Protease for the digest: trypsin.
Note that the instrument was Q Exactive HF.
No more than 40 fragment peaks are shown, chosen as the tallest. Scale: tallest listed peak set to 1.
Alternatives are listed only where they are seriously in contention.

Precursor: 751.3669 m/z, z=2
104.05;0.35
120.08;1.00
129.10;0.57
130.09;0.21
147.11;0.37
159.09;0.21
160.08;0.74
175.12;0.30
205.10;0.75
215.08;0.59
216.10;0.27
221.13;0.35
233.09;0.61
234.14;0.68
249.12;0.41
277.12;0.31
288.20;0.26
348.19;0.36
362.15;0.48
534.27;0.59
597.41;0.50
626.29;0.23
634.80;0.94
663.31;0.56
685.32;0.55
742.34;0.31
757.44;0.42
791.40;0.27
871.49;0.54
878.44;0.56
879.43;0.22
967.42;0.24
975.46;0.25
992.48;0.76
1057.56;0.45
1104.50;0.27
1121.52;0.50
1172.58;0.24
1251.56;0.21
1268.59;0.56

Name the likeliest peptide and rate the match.
TNNDWNC(cam)PIVIR (prob. 0.99)

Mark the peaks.
y7: 871.49
y5: 597.41
y8: 1057.56
y6: 757.44
y1: 175.12
b2: 216.10
y2: 288.20
y9: 1172.58
imm W: 159.09

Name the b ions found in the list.
b2.

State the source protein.
Branched-chain alpha-keto acid dehydrogenase E1 subunit (BATR1942_10325, A0ABM5LYK0), residues 105 to 116.

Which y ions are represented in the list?
y1, y2, y5, y6, y7, y8 and y9.

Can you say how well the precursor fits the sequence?
The calculated value is m/z 751.3644, and the resulting error is +3.3 ppm.